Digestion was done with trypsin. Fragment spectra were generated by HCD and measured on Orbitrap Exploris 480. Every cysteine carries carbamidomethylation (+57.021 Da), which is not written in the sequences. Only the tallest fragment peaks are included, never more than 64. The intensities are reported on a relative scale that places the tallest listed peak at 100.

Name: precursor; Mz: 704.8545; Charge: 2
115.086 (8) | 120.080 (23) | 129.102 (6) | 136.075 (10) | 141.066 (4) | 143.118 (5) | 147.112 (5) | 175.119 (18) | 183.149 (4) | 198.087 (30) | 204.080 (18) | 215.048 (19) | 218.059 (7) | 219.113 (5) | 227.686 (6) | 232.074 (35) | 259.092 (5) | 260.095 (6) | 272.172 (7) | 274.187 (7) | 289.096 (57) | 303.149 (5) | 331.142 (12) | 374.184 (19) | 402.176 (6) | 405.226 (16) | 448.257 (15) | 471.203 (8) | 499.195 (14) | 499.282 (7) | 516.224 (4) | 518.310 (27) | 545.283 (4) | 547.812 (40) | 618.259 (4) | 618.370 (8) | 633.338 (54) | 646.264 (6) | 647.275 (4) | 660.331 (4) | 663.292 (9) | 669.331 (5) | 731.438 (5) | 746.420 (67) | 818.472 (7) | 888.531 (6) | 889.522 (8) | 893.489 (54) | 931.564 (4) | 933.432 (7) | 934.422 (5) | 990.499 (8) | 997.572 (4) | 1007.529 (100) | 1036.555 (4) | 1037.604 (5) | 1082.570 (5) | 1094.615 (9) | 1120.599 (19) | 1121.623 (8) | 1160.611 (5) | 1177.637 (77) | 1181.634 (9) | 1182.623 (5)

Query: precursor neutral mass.
1407.694 Da, which is the difference m/z − 1.00728 multiplied by 2.

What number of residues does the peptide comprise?
The peptide has 12 residues.

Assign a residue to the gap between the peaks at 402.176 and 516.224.
The observed gap, 114.048, agrees with the residue mass of asparagine (N), 114.043.

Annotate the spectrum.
{"y1 +R": 175.119, "y2 +V": 274.187, "y3 +M": 405.226, "y4 +L": 518.310, "y5 +D": 633.338, "y6 +I": 746.420, "y7 +F": 893.489, "y8 +N": 1007.529, "y10 +GL": 1177.637, "y11^2 +C": 669.331, "b2 +AC": 232.074, "b3 +G": 289.096, "b4 +L": 402.176, "b5 +N": 516.224, "b6 +F": 663.292, "y8-NH3": 990.499, "y10-NH3": 1160.611, "y11-H2O^2": 660.331, "b5-NH3": 499.195, "b6-NH3": 646.264, "a2": 204.080, "a4": 374.184, "int(CG)": 218.059, "int(CGL)": 331.142, "F immonium": 120.080}

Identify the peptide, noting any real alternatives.
  ACGLNFIDLMVR (almost certain)

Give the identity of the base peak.
Assignment for m/z 1007.529: y8, i.e. the last 8 residues (NFIDLMVR), charge 1+.

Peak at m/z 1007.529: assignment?
m/z 1007.529 = y8; the last 8 residues (NFIDLMVR), charge 1+.

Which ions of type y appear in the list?
y1, y2, y3, y4, y5, y6, y7, y8, y10 and y11.